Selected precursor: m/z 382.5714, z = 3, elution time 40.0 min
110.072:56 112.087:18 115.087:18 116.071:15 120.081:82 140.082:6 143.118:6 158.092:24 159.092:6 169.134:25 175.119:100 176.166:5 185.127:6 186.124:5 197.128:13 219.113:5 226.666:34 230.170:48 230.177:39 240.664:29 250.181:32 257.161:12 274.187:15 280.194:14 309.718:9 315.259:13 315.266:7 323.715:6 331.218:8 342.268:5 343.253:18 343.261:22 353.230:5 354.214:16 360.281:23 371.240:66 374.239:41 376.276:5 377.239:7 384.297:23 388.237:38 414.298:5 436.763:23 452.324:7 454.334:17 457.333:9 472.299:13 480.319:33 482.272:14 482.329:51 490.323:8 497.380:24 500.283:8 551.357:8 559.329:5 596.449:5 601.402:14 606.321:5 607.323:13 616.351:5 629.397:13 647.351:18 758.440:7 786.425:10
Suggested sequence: [+229.1629]-LRFEPVR
Confidence: 99%
Intensity explained: 55%; Source protein: Delta(24)-sterol reductase (DHCR24, Q15392); Residues: 240-246; Taxon: Homo sapiens; Neutral mass: 1144.692 Da
Peak assignments: y1 at 175.12; y2 at 274.19; y3 at 371.24; y3^2 at 186.12; y4 at 500.28; y5 at 647.35; b1 at 343.25; b2^2 at 250.18; b3^2 at 323.72; b4^2 at 388.24; b5^2 at 436.76; y1-NH3 at 158.09; y2-NH3 at 257.16; y3-H2O at 353.23; y3-NH3 at 354.21; y4-H2O at 482.27; y6-NH3 at 786.43; b2-NH3 at 482.33; b3-NH3 at 629.40; b4-NH3 at 758.44; a1 at 315.26; int. PV-CO at 169.13; int. PV at 197.13; R-NH3 immonium at 112.09; F immonium at 120.08; tag ion at 230.17

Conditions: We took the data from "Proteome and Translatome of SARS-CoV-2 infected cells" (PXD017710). This sample is of Homo sapiens origin. Recorded for this sample: run type: fraction series; material: cells; fraction: 7. Digestion enzyme: trypsin. Mass spectrometer Q Exactive HF, fragmentation HCD.